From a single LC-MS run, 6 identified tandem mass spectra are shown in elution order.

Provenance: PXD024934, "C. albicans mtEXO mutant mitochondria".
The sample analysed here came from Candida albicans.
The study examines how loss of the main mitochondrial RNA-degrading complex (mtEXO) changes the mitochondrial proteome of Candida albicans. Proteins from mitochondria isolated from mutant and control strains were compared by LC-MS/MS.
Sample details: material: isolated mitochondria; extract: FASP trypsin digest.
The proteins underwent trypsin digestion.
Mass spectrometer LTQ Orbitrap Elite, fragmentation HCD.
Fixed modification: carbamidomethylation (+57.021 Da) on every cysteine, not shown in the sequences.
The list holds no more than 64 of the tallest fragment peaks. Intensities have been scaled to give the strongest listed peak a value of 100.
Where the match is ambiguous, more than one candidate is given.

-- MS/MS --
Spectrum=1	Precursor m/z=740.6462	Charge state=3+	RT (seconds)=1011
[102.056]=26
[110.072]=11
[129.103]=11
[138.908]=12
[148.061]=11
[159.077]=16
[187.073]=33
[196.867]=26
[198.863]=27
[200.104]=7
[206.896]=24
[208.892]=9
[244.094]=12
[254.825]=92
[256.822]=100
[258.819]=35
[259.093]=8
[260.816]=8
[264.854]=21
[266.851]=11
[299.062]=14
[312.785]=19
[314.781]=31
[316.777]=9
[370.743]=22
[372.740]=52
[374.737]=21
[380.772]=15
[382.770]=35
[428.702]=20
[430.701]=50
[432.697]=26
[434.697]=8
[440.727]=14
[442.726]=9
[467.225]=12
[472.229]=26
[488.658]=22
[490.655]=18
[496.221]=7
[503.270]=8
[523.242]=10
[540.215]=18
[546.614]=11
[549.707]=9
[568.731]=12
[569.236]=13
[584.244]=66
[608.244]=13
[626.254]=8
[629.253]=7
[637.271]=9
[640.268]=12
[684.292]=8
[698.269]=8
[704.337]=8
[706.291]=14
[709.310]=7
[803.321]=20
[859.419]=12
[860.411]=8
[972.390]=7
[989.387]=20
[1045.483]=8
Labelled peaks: y1 +E = 148.06 | y5 = 629.25 | y7 +SS = 803.32 | y9 +GE = 989.39 | b2^2+ +KK = 129.10 | b8 = 859.42 | b10 +GE = 1045.48 | b10^2+ = 523.24 | b14^2+ = 709.31 | y2-H2O = 259.09 | immonium E = 102.06 | immonium H = 110.07
Best candidate: KKTEGEGEGEGEGESSSHQEE
Chance of being right: 0.90
Modified residues: none
Molecular formula: C86H134N26O43
Error: +3.1 ppm
Backbone bonds with an ion: 7 of 20
Order not fixed by the main ion series: T3-E8, G9-E10, G11-E12, G13-E14, S17-E20

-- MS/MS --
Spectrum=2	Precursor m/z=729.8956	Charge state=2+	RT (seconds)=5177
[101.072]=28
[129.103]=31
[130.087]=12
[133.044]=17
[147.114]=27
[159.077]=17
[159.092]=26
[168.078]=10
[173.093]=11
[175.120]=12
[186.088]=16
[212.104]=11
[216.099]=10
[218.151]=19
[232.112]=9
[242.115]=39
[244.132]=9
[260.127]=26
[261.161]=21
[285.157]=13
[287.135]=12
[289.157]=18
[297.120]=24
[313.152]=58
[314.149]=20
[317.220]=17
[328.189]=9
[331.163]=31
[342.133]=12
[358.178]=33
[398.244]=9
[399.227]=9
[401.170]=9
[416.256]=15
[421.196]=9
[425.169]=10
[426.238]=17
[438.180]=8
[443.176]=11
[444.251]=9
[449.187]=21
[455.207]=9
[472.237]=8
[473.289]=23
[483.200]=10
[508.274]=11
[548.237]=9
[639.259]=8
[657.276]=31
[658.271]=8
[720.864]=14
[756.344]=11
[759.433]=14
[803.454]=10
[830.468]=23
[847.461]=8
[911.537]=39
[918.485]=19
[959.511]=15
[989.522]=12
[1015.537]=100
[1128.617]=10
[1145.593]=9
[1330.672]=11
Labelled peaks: y1 +K = 147.11 | y7 = 803.45 | y8 +D = 918.49 | y9 +P = 1015.54 | y9^2+ = 508.27 | y10 +L = 1128.62 | b2 +TG = 159.08 | b3 +T = 260.13 | b4 +A = 331.16 | b5 +L = 444.25 | y1-H2O = 129.10 | y1-NH3 = 130.09 | b3-H2O = 242.12 | b4-H2O = 313.15 | b5-H2O = 426.24 | a5 = 416.26 | int. DVL = 328.19 | int. PDE = 342.13 | int. PDETVD = 657.28
Best candidate: TGTALPDETVDVLK
Chance of being right: 0.90
Modified residues: none
Molecular formula: C63H107N15O24
Error: +10.5 ppm
Backbone bonds with an ion: 7 of 13
Order not fixed by the main ion series: T1-G2, E8-L13
Probable second peptide in the scan: QGQWEAAEEIVAK [z=2] - b2 = 186.09 | y2 = 218.15 | b3 = 314.15 | y3 = 317.22 | y7 = 759.43 | y8 = 830.47 | y9 = 959.51 | y10 = 1145.59 | y12 = 1330.67

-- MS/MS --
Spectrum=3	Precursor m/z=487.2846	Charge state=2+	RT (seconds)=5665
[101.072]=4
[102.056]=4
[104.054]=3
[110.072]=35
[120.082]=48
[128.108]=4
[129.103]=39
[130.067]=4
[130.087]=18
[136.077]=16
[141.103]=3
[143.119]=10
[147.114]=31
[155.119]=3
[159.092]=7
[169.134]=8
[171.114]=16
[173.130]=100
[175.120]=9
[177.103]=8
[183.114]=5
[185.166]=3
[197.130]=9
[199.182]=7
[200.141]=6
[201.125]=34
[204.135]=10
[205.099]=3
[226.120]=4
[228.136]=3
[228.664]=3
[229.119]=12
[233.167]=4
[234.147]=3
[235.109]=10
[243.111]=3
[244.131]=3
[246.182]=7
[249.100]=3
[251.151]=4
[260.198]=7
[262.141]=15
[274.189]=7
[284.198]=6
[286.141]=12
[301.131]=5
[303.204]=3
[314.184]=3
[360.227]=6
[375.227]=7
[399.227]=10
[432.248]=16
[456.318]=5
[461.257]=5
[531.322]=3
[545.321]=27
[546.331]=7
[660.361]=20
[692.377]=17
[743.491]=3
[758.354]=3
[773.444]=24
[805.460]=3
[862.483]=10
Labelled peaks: y1 +K = 147.11 | y2 +D = 262.14 | y3 +L = 375.23 | y4 +G = 432.25 | y6 +DI = 660.36 | y7 +I = 773.44 | b2 +SL = 201.13 | y1-H2O = 129.10 | y1-NH3 = 130.09 | y2-H2O = 244.13 | b2-H2O = 183.11 | a2 = 173.13 | int. IG-CO = 143.12 | int. IG = 171.11 | int. ID = 229.12 | int. IGL = 284.20 | int. DIG = 286.14 | int. IDIG = 399.23
Best candidate: SLIDIGLDK
Chance of being right: 0.99
Modified residues: none
Molecular formula: C43H76N10O15
Error: +5.6 ppm
Backbone bonds with an ion: 6 of 8
Order not fixed by the main ion series: S1-L2, D4-I5

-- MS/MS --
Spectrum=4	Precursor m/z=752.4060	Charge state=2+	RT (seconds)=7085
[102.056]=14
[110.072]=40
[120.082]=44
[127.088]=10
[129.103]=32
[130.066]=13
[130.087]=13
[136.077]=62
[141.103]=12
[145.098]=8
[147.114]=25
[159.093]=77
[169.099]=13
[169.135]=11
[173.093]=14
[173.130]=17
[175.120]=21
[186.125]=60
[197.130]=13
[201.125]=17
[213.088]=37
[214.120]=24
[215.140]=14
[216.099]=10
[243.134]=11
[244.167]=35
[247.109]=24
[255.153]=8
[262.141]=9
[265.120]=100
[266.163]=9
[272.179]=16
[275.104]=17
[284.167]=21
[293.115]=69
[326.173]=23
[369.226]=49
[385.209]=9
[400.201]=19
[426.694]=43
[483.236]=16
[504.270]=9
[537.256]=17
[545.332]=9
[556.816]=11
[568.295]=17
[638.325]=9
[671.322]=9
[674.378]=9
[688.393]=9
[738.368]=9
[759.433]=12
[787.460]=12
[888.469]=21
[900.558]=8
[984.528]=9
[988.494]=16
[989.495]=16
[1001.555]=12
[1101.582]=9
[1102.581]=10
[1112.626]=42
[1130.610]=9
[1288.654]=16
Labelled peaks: y1 +K = 147.11 | y2 +P = 244.17 | y5 +TSL = 545.33 | y6 +E = 674.38 | y7 +L = 787.46 | y10 +PDI = 1112.63 | y10^2+ = 556.82 | b2 +EY = 293.12 | y1-H2O = 129.10 | y1-NH3 = 130.09 | b2-H2O = 275.10 | a1 = 102.06 | a2 = 265.12 | int. PDI = 326.17 | immonium Y = 136.08
Best candidate: EYVPDILETSLPK
Chance of being right: 0.99
Modified residues: none
Molecular formula: C69H110N14O23
Error: +7.1 ppm
Backbone bonds with an ion: 7 of 12
Order not fixed by the main ion series: E1-Y2, P4-I6, T9-L11
Probable second peptide in the scan: LSTAEIEAALIEDK [z=2] - b2 = 201.13 | y2 = 262.14 | y4 = 504.27 | y6 = 688.39 | y7 = 759.43 | y8 = 888.47 | y9 = 1001.56

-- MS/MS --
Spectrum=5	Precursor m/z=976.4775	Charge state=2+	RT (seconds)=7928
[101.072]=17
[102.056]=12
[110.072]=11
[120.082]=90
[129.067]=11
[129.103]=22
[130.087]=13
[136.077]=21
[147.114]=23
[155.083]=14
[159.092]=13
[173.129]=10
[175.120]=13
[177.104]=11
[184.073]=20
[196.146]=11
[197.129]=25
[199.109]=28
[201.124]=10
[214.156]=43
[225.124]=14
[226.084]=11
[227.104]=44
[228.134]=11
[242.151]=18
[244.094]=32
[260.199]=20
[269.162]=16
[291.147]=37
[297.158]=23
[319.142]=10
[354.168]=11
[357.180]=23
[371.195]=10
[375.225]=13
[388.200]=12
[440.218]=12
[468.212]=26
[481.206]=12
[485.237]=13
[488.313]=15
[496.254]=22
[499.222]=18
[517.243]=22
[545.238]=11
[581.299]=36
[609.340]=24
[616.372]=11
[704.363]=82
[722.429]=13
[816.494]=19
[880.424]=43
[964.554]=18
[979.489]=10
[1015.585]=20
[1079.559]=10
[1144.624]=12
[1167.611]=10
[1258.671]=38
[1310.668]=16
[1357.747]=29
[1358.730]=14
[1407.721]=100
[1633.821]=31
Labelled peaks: y1 +R = 175.12 | y4 +SFS = 496.25 | y5 +L = 609.34 | y6 +I = 722.43 | y8 +EL = 964.55 | y12 = 1310.67 | y13 +P = 1407.72 | y13^2+ = 704.36 | y15 +PE = 1633.82 | b4 = 319.14 | b6 +PE = 545.24 | a4 = 291.15 | a6 = 517.24 | int. PEPGS = 468.21 | immonium E = 102.06 | immonium F = 120.08
Best candidate: GGGFPEPGSSDELILSFSR
Chance of being right: 0.99
Modified residues: none
Molecular formula: C86H130N22O30
Error: +4.2 ppm
Backbone bonds with an ion: 8 of 18
Order not fixed by the main ion series: G1-F4, P5-E6, G8-D11, E12-L13, S16-S18

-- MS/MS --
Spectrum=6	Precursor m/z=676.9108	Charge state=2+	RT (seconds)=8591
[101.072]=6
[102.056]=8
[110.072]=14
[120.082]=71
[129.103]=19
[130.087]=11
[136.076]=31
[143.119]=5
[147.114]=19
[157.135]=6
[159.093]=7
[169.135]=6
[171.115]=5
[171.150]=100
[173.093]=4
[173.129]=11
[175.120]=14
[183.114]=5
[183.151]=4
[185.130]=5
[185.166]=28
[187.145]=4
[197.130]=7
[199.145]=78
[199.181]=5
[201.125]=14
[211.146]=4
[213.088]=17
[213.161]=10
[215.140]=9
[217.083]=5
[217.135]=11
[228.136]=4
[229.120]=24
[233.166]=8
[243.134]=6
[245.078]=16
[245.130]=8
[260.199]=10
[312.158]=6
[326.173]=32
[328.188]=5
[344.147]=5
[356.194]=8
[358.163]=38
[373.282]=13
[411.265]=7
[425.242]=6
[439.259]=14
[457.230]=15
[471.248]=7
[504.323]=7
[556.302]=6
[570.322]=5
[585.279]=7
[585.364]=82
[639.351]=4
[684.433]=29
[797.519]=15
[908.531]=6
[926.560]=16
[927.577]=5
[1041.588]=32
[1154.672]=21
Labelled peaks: y1 +K = 147.11 | y2 +L = 260.20 | y3 +L = 373.28 | y5 +PD = 585.36 | y6 +V = 684.43 | y7 +I = 797.52 | y8 +E = 926.56 | y9 +D = 1041.59 | y10 +I = 1154.67 | b2 +VV = 199.15 | b5 +IDE = 556.30 | y1-H2O = 129.10 | y1-NH3 = 130.09 | a2 = 171.15 | int. VP-CO = 169.14 | int. VI-CO = 185.17 | int. VP = 197.13 | int. ID-CO = 201.13 | int. PD = 213.09 | int. VI = 213.16 | int. EI-CO = 215.14 | int. DE-CO = 217.08 | int. ID = 229.12 | int. EI = 243.13 | int. DE = 245.08 | int. VPD = 312.16 | int. PDL = 326.17 | int. VID = 328.19 | int. IDE = 358.16 | int. IVPD = 425.24 | int. EIVP = 439.26 | int. VIDE = 457.23 | int. IDEI = 471.25 | immonium E = 102.06
Best candidate: VVIDEIVPDLLK
Chance of being right: 0.99
Modified residues: none
Molecular formula: C63H109N13O19
Error: +8.0 ppm
Backbone bonds with an ion: 9 of 11
Order not fixed by the main ion series: P8-D9